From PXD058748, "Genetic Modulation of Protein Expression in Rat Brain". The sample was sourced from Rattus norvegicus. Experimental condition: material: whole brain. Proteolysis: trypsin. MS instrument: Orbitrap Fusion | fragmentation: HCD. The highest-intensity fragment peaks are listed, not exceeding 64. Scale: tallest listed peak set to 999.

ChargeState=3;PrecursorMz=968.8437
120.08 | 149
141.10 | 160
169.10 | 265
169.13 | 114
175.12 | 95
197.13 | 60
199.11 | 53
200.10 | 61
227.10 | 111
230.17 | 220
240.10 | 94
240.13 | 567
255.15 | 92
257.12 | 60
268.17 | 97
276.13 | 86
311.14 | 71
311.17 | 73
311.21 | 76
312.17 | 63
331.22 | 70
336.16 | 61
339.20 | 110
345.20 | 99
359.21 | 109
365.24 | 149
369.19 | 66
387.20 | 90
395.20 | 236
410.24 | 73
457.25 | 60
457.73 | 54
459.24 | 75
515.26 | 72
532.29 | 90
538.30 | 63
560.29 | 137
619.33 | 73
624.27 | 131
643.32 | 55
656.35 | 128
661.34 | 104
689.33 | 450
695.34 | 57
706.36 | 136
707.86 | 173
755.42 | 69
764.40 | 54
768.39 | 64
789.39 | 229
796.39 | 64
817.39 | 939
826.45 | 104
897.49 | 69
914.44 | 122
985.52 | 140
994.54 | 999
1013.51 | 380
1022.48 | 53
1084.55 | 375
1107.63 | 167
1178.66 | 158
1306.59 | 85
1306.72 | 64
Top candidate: [+229.1629]-DNTEQPVAPAAFQQALPAAVAQAGGPR (confidence 0.99)
Calculated mass: 2903.5093 Da
Error: +0.0 ppm
Share of listed intensity explained: 79%
Bonds covered: 18 of 26
Precursor neutral mass: 2903.509 Da
Annotation: 120.08 (imm. F), 141.10 (int. AP-CO), 169.10 (int. AP), 169.13 (int. PV-CO), 175.12 (y1), 197.13 (int. PV), 200.10 (int. QA), 230.17 (cleaved tag), 240.13 (int. APA), 255.15 (y2-NH3), 257.12 (int. QQ), 268.17 (int. PVA), 276.13 (int. FQ), 311.17 (int. APAA), 312.17 (y3-NH3), 339.20 (int. VAPA), 345.20 (b1), 369.19 (y4-NH3), 387.20 (int. PAAF), 410.24 (int. QALP), 457.25 (y5), 459.24 (b2), 515.26 (int. PAAFQ), 532.29 (a3), 538.30 (int. PAAVAQ), 560.29 (b3), 643.32 (int. PAAFQQ), 656.35 (y7), 661.34 (a4), 689.33 (b4), 755.42 (y8), 789.39 (a5), 817.39 (b5), 826.45 (y9), 897.49 (y10), 914.44 (b6), 985.52 (a7), 994.54 (y11), 1013.51 (b7), 1084.55 (b8), 1107.63 (y12), 1178.66 (y13), 1306.72 (y14)